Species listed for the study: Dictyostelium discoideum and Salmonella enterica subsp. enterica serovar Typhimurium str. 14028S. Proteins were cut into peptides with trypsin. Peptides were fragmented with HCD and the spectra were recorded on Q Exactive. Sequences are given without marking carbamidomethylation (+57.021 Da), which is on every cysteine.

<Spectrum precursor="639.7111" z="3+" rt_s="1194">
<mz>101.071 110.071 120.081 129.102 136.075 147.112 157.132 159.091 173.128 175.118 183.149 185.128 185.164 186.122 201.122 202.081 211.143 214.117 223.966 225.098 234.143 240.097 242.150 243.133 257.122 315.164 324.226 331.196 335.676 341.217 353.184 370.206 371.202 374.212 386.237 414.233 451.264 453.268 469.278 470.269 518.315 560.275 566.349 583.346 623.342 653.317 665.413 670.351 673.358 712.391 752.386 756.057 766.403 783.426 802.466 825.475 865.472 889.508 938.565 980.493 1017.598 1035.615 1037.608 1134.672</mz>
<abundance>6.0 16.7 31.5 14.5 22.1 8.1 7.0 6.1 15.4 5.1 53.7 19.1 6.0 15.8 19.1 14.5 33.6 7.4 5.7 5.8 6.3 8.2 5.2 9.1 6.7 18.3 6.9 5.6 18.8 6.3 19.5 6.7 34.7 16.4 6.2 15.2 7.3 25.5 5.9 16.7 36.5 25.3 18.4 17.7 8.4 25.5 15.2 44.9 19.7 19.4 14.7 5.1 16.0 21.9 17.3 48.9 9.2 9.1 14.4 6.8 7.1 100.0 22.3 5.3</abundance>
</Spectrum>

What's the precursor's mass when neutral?
Evaluating 3 × (m/z − 1.00728) gives 1916.111 Da.

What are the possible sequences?
ISNVQQLVPILELVHSK
Certainty: 99%

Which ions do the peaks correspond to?
101.071 = immonium Q, 110.071 = immonium H, 129.102 = y1-H2O, 147.112 = y1, 173.128 = a2, 183.149 = PI-CO internal, 186.122 = NV-CO internal, 201.122 = b2, 202.081 = SN internal, 211.143 = PI internal, 214.117 = NV internal, 225.098 = HS internal, 234.143 = y2, 242.150 = QL internal, 243.133 = LE internal, 257.122 = QQ internal, 315.164 = b3, 324.226 = PIL internal, 341.217 = QLV internal, 353.184 = y3-H2O, 370.206 = QQL internal, 371.202 = y3, 386.237 = a4, 414.233 = b4, 453.268 = PILE internal, 469.278 = VQQL internal, 470.269 = y4, 518.315 = y9^2, 566.349 = PILEL internal, 583.346 = y5, 653.317 = b6-NH3, 670.351 = b6, 712.391 = y6, 766.403 = b7-NH3, 783.426 = b7, 825.475 = y7, 865.472 = b8-NH3, 938.565 = y8, 1017.598 = y9-H2O, 1035.615 = y9, 1134.672 = y10